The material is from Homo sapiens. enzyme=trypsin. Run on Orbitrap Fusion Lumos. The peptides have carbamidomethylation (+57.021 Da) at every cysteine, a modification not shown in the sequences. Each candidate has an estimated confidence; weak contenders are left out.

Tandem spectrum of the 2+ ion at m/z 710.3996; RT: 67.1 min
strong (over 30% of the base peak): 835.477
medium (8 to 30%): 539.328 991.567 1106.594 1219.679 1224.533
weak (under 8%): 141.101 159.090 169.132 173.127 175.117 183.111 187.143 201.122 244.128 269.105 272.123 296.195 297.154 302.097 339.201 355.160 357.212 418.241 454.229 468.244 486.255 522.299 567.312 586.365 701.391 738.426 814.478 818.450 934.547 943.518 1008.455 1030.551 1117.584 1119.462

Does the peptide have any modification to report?
Yes, as follows: deamidation on N4.

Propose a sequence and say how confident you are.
{"VTLN(deam)GVPAQPLGPR": "99%"}

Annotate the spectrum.
a2	173.127
y1	175.117
b2-18	183.111
b2	201.122
internal N(deam)GV	272.123
b3-18	296.195
internal PAQ	297.154
internal QPL	339.201
y8^2	418.241
b5-18	468.244
b5	486.255
y5-17	522.299
y5	539.328
b6-18	567.312
parent-18^2	701.391
y7	738.426
y8-17	818.450
y8	835.477
y9	934.547
y10	991.567
y11	1106.594
y12	1219.679

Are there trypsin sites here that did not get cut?
No site was missed.

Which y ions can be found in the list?
y1, y5, y7, y8, y9, y10, y11 and y12.

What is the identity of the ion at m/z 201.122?
m/z: 201.122 | Ion: b2 | Description: the first 2 residues (VT), charge 1+